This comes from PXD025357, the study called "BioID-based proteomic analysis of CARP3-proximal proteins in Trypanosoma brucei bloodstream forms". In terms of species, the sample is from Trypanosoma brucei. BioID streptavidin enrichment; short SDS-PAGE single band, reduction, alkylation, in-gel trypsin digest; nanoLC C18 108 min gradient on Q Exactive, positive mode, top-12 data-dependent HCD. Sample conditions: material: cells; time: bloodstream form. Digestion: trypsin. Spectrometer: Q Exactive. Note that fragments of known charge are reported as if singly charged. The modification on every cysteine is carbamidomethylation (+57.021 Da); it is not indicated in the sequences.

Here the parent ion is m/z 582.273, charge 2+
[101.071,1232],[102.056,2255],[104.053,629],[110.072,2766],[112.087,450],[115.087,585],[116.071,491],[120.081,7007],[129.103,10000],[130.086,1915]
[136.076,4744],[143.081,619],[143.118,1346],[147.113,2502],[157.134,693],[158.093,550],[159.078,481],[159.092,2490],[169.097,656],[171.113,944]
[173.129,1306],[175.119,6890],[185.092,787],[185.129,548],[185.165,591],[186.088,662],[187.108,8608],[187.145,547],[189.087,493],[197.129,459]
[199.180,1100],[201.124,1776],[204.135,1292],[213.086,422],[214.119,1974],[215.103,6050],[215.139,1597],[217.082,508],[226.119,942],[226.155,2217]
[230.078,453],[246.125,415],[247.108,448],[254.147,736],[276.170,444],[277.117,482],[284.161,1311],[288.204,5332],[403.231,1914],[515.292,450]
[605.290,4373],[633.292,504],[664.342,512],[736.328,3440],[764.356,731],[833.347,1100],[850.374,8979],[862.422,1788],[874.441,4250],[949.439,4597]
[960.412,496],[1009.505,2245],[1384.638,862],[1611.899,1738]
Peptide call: DVVNMSDVER
Estimated confidence: very strong
Competing matches: none in contention
PTMs: none
Molecular formula: C46H78N14O19S
Monoisotopic mass: 1162.5288 Da
Matched intensity: 39%
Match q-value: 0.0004
Protein match: Protein kinase, putative (Tb10.70.3410, Q38BL0)
Position in protein: 553-562
Precursor neutral mass: 1162.531 Da
Identified fragments:
175.119	y1
403.231	y3
605.290	y5
736.328	y6
850.374	y7
949.439	y8
215.103	b2
158.093	y1-NH3
833.347	y7-NH3
187.108	a2
102.056	Imm-E
104.053	Imm-M
112.087	Imm-R-NH3